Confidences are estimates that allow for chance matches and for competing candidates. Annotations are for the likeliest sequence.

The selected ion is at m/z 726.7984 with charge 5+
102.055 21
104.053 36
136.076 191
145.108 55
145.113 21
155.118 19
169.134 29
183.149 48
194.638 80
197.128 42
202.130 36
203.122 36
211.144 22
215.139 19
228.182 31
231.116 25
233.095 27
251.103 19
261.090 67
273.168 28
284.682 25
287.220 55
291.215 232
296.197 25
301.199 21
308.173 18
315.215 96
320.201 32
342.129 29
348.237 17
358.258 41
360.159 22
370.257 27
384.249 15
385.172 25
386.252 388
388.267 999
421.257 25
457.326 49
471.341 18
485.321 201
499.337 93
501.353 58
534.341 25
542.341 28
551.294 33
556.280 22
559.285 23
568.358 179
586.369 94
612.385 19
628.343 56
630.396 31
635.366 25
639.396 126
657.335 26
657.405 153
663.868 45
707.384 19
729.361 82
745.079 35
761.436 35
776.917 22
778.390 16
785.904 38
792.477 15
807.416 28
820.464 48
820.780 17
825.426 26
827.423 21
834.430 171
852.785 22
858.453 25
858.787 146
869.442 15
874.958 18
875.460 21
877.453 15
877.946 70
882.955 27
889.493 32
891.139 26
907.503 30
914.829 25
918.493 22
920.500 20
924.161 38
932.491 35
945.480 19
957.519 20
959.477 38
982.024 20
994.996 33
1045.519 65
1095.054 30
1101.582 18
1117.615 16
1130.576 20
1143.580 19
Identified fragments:
* 102.06 = imm(E)
* 104.05 = imm(M)
* 136.08 = imm(Y)
* 145.11 = tag ion
* 169.13 = int. PV-28
* 183.15 = int. PL-28
* 194.64 = y2^2
* 197.13 = int. PV
* 202.13 = b1
* 203.12 = int. VM-28
* 211.14 = int. PL
* 231.12 = int. VM
* 233.10 = int. ME-28
* 251.10 = int. YS
* 261.09 = int. ME
* 287.22 = a2
* 291.22 = y1
* 296.20 = int. PVV
* 315.22 = b2
* 342.13 = int. PED
* 358.26 = a3
* 360.16 = int. VME
* 370.26 = y2-18
* 386.25 = b3
* 388.27 = y2
* 457.33 = a4
* 485.32 = b4
* 501.35 = y3
* 556.28 = int. PVVME
* 568.36 = b5-18
* 586.37 = b5
* 612.39 = y4-18
* 630.40 = y4
* 639.40 = b6-18
* 657.41 = b6
* 745.08 = b19^3
* 761.44 = y5
* 792.48 = a7
* 820.46 = b7
* 858.79 = b22^3
* 889.49 = b8-18
* 891.14 = b23^3
* 907.50 = b8
* 924.16 = b24^3
Possible identities:
#1 (itraq4)-GIAVTAYSPLGSPDRPYAK(itraq4)PEDPVVMEIPK(itraq4): 0.99
Chemical formula: C157[13C]9H265N38[15N]3O47S
Theoretical neutral mass: 3628.9540 Da
Share of listed intensity explained: 70%
Cleavages seen: 17 of 29
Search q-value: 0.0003
From protein: Aldo-keto reductase family 1 member B7 (Akr1b7, P21300)
Protein positions: 204-233
Organism: Mus musculus
Neutral mass: 3628.956 Da

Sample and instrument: Sample from Mus musculus. Conditions of this sample: material: sperm; itraq mix: Cmtm4 knockout and wild type. The proteins were cleaved with trypsin. Mass spectrometer: Q Exactive.